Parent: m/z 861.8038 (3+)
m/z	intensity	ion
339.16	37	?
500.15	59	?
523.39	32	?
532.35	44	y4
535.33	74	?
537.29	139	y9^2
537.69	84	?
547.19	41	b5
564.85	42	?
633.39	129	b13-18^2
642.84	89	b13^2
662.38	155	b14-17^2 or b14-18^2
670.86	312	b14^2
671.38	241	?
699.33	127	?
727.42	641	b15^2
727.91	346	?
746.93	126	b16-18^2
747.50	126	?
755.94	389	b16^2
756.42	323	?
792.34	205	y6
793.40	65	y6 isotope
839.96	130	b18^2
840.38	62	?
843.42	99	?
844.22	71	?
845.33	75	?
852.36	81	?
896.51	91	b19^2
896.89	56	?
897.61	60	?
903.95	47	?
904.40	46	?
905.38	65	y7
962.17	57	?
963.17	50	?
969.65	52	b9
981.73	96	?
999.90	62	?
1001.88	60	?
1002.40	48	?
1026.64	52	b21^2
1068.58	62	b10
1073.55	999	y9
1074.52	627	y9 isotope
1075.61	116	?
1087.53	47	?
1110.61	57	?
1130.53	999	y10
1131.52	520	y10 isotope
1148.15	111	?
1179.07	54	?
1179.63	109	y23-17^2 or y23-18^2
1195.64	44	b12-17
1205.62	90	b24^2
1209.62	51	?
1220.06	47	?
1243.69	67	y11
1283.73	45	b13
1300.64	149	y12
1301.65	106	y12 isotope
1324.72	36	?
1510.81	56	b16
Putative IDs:
  AHPLQPVLLVGSAGLGPALMEELDR (very strong)
PTMs: none | Monoisotopic mass: 2582.3890 Da | Share of listed intensity explained: 69% | Order not shown by the fragments: A1-Q5, P6-L9, G11-A13, P17-A18, M20-E21, E22-D24

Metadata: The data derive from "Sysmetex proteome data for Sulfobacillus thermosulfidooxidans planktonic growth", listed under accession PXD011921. Recorded for this sample: organism: Sulfobacillus thermosulfidooxidans; strain: DSM 9293; genome: GCF_900176145.1; material: planktonic cells. The protease used was trypsin. For these measurements the instrument was LTQ Orbitrap Elite. MS2 resolution: low (0.5 m/z tolerance).